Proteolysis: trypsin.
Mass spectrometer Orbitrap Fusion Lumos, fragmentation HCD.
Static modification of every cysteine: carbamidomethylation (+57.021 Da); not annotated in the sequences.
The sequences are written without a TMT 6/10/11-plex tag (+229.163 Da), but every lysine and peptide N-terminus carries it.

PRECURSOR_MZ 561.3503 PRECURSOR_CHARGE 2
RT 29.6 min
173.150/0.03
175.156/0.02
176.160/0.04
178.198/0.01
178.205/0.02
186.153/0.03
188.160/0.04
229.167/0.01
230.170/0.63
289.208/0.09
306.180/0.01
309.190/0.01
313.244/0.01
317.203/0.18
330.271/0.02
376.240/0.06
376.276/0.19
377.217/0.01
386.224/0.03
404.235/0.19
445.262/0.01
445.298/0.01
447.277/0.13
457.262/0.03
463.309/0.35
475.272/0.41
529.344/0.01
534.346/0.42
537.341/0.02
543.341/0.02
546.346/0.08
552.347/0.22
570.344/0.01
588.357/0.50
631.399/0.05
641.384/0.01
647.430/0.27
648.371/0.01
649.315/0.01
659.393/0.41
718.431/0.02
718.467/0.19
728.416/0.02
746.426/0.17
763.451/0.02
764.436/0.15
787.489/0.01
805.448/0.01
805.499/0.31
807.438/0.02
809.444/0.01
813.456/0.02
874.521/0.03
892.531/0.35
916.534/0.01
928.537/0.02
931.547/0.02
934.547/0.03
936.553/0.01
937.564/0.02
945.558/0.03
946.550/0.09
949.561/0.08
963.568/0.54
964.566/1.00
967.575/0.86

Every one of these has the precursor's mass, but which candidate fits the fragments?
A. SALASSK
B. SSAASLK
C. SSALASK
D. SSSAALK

Candidate C.

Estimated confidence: very strong
Fragment matches: {"230.17": "tag ion", "289.21": "a1", "317.20": "b1", "376.24": "a2", "376.28": "y1", "386.22": "b2-H2O", "404.24": "b2", "445.30": "y2-H2O", "447.28": "a3", "457.26": "b3-H2O", "463.31": "y2", "475.27": "b3", "534.35": "y3", "552.35": "parent-H2O++", "570.34": "b4-H2O", "588.36": "b4", "631.40": "a5", "641.38": "b5-H2O", "647.43": "y4", "659.39": "b5", "718.43": "a6", "718.47": "y5", "728.42": "b6-H2O", "746.43": "b6", "787.49": "y6-H2O", "805.50": "y6"}